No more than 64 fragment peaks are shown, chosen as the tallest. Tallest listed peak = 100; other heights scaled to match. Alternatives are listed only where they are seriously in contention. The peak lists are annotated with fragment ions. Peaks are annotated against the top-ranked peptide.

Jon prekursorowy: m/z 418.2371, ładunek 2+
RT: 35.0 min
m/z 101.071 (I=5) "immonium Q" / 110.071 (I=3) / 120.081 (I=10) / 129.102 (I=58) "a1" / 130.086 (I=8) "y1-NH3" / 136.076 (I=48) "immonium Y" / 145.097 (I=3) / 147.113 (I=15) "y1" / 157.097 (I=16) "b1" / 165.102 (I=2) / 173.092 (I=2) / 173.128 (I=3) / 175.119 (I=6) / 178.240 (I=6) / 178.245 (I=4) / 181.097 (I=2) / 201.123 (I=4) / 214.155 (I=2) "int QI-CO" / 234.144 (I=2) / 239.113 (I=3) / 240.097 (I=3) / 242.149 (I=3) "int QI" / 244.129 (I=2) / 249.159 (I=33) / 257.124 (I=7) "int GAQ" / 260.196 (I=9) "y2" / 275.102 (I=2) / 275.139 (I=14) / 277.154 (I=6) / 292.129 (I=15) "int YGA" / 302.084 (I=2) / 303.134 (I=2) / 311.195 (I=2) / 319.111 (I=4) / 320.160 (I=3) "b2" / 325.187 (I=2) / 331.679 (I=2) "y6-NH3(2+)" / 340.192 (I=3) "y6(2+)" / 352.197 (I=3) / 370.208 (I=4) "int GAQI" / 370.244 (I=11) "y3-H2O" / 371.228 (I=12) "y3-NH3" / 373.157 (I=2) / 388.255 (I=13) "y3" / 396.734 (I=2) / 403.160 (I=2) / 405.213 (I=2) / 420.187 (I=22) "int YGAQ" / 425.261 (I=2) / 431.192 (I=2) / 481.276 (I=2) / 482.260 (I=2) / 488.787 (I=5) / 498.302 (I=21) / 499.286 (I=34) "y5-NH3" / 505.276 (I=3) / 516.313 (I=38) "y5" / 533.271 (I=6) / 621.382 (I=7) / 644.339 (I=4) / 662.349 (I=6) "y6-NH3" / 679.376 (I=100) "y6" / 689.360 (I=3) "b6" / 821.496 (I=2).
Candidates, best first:
1. [Carbamyl]-LYGAQIK | medium
Precursor neutral mass: 834.460 Da

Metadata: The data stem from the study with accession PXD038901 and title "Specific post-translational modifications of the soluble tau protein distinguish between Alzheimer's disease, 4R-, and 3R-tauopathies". The sample was obtained from Homo sapiens. Recorded for this sample: material: post mortem brain cortex. Digestion of the proteins employed trypsin. Run on Orbitrap Fusion Lumos, fragmented with HCD.